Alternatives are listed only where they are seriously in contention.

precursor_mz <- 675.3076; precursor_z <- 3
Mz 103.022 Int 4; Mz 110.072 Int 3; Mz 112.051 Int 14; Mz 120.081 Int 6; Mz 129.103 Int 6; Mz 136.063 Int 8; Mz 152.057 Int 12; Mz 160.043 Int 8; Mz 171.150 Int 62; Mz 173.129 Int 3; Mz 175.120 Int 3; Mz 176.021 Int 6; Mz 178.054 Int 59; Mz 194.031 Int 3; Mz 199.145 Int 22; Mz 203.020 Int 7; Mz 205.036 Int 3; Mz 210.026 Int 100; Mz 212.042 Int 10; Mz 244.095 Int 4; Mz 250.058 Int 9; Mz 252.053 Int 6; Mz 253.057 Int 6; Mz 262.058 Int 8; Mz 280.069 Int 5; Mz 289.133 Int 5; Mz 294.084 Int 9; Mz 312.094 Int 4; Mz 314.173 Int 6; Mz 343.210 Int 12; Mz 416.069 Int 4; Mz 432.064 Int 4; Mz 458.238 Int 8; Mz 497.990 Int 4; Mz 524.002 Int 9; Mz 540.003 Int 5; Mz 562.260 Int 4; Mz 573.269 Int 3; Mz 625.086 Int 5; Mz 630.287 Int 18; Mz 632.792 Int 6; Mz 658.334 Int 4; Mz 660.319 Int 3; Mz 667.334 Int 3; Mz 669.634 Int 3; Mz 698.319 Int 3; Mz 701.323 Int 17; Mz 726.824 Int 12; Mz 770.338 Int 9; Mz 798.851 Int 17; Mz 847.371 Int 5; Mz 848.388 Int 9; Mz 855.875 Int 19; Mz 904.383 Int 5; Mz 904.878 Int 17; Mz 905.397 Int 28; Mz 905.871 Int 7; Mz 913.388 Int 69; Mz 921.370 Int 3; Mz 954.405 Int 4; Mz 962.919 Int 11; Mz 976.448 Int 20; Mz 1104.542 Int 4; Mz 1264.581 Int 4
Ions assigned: y1+ = 175.120, y3+ = 343.210, y4+ = 458.238, y5+ = 573.269, y6+ = 630.287, y7+ = 701.323, y8+ = 848.388, y10+ = 976.448, y11+ = 1104.542, y12+ = 1264.581, y12++ = 632.792, y13++ = 698.319, y14++ = 726.824, y15++ = 770.338, y16++ = 798.851, y17++ = 855.875, y18++ = 913.388, y19++ = 962.919, b2+ = 199.145, b3+ = 314.173, y18-H2O++ = 904.383, y18-NH3++ = 904.878, y19-NH3++ = 954.405, a2+ = 171.150, p-NH3+++ = 669.634, internal-AGD = 244.095, internal-C[Carbamidomethyl]K = 289.133, imm(F) = 120.081
Interpretation: VVDNGSGMC[Carbamidomethyl]KAGFAGDDAPR
Conf.: 99%
PTMs: carbamidomethylation on C9
Molecular formula: C82H130N26O30S2
Calculated mass: 2022.8888 Da
Precursor mass error: +6.0 ppm
Backbone bonds with an ion: 17 of 19
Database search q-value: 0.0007
Taxon: Homo sapiens
Precursor neutral mass: 2022.901 Da
Specificity: one end was not made by the enzyme

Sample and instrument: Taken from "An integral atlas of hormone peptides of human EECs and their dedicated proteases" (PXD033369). This one is from Homo sapiens. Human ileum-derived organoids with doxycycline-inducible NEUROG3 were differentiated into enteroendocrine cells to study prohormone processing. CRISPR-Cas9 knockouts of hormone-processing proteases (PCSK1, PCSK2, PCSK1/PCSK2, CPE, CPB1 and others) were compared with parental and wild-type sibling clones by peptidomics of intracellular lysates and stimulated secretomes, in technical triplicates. Recorded for this sample: genotype: PCSK1 knockout. Peptides were generated by digestion with trypsin. Measurements were performed with Orbitrap Exploris 480 as the instrument.